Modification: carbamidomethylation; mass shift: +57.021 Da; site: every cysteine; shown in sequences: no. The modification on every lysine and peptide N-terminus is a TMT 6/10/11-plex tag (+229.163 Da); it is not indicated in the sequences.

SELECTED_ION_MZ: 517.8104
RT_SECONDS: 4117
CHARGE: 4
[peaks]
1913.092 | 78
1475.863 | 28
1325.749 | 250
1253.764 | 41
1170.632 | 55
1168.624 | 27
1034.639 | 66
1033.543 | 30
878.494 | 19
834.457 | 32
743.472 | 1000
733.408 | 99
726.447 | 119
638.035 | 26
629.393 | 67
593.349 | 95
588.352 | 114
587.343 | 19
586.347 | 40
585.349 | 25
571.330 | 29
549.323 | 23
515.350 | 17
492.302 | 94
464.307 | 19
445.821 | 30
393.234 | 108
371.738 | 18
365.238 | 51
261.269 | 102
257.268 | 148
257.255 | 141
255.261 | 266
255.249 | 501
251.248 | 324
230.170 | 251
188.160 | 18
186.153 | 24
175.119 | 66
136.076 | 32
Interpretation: YVTPYKDPNKR
Match confidence: 99%
Competing matches: none close
Explained intensity: 51% | Backbone bonds with an ion: 5 of 10 | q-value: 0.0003 | Residues whose order the peaks leave open: P4-D7, P8-K10
Peak assignments: [(136.076, "Imm-Y"), (175.119, "y1"), (230.170, "cleaved tag"), (365.238, "a1"), (393.234, "b1"), (464.307, "a2"), (492.302, "b2"), (515.350, "y2-NH3"), (593.349, "b3"), (629.393, "y3-NH3"), (726.447, "y4-NH3"), (733.408, "internal-PYKD"), (743.472, "y4"), (1325.749, "b7"), (1475.863, "y8")]

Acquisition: In terms of species, the sample is from Cyprinodon variegatus. Experimental condition: run type: fraction series; material: liver; sex: male; TMT mix: 5 ethinyl estradiol 100 ng/L pools and 5 solvent control (DMSO) pools; time: 7 days exposure. Digested with trypsin. Analysis was carried out on LTQ Orbitrap Elite.